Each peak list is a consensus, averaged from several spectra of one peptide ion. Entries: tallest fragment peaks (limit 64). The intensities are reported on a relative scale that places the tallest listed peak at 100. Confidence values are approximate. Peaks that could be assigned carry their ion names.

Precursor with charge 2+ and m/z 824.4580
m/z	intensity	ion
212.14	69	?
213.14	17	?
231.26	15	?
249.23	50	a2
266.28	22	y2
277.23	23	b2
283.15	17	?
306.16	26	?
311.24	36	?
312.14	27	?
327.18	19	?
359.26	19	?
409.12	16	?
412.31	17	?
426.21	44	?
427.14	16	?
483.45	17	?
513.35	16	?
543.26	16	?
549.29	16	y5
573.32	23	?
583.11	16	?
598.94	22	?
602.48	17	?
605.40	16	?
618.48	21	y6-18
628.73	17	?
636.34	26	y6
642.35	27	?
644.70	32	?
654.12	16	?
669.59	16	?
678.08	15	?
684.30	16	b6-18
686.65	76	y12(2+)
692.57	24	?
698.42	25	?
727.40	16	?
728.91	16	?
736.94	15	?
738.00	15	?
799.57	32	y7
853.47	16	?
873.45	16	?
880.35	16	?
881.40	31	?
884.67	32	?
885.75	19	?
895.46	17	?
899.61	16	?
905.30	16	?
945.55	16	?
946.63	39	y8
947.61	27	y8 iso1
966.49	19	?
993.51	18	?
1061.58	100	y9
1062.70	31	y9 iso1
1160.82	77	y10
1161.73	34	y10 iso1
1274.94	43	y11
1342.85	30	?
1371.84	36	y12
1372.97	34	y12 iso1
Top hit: LYPNVDFYSGIIL(+6.02)K
Reliability: 0.99
PTMs: a heavy SILAC label on L13
Monoisotopic mass: 1646.9015 Da
Intensity explained: 42%
Bonds covered: 9 of 13

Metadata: Organism(s): Escherichia coli. Peptide fragmentation: HCD. MS2 resolution: low (0.5 m/z tolerance).